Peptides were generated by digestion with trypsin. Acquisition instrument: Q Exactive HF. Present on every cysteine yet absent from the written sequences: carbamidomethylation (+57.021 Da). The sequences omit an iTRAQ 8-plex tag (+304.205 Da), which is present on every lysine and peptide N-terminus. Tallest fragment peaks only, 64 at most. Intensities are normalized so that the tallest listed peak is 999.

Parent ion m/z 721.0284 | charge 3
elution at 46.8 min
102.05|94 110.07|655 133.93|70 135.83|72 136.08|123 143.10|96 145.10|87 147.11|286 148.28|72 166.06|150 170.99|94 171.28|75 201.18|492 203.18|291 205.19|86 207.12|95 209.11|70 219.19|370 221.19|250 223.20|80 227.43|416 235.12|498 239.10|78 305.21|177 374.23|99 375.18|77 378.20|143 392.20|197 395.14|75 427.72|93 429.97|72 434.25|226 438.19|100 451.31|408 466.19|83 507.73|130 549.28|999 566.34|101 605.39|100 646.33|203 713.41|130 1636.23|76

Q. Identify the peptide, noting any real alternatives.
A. EDPHACYATVFDK (prob. 0.99)

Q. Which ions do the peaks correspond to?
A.
immonium E: 102.05
immonium H: 110.07
immonium Y: 136.08
int(PH-CO): 207.12
int(PH): 235.12
whole tag: 305.21
b4²⁺: 392.20
b5²⁺: 427.72
b1: 434.25
y1: 451.31
b6²⁺: 507.73
b2: 549.28
y2: 566.34
b3: 646.33
y3: 713.41

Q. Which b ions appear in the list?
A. b1, b2, b3, b4, b5 and b6.

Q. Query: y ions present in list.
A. y1, y2 and y3.

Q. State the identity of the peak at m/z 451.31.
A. Identity of m/z 451.31: y1 - the last residue (K), charge 1+.

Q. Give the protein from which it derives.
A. Albumin (B3VHM9), residues 363 to 375 (shared; other genes: 1).